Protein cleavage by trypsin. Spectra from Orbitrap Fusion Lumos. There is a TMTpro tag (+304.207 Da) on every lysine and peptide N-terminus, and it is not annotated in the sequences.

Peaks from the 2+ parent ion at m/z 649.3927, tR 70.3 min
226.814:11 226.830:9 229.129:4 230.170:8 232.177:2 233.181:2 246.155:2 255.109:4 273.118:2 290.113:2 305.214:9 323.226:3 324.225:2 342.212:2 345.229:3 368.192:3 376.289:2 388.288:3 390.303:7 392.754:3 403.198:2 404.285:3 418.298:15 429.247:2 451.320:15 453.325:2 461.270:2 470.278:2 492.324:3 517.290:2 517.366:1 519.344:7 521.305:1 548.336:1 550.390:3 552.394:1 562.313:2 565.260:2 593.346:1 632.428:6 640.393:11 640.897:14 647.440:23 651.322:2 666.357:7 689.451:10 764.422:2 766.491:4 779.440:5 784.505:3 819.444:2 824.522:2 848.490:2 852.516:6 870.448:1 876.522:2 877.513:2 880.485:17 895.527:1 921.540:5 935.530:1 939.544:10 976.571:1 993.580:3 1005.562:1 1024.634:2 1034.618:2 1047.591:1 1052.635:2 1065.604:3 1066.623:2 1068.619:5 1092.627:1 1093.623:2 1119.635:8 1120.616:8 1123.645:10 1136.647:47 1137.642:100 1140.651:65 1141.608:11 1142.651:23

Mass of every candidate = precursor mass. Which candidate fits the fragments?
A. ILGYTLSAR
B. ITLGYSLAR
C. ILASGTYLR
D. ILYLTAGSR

Result: B, ITLGYSLAR. Totals of matched b and y ions: 5 for A, 11 for B, 3 for C and 2 for D.

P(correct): 99%
Peaks accounted for:
mz,ion
229.13,y2-NH3
246.16,y2
305.21,intact tag
342.21,y3-NH3
390.30,a1
418.30,b1
429.25,y4-NH3
519.34,b2
632.43,b3
640.39,precursor-H2O 2+
640.90,precursor-H2O 2+ isotope
666.36,y6
689.45,b4
779.44,y7
824.52,a5
852.52,b5
880.49,y8
921.54,b6-H2O
939.54,b6
1024.63,a7
1034.62,b7-H2O
1052.64,b7